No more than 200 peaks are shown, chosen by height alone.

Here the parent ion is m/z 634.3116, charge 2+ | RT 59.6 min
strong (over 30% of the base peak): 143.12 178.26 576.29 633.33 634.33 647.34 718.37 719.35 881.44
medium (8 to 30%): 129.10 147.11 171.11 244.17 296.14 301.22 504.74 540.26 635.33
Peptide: GLDTYAAGSTSPK
Reliability: almost certain
PTMs: none | Elemental formula: C54H86N14O21 | Precursor error: -0.4 ppm | Matched intensity: 55% | Bond coverage: 7 of 12 | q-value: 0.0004 | Observed mass: 1266.609 Da | Cleavage: one end was not made by the enzyme
Identified fragments: 147.11 y1, 244.17 y2, 576.29 y6, 647.34 y7, 718.37 y8, 881.44 y9, 171.11 b2, 129.10 y1-H2O, 540.26 y11-H2O 2+, 143.12 a2

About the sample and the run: Recorded for this sample: organism: Saccharomyces cerevisiae. The enzyme used for digestion was trypsin. Fragmentation used: HCD.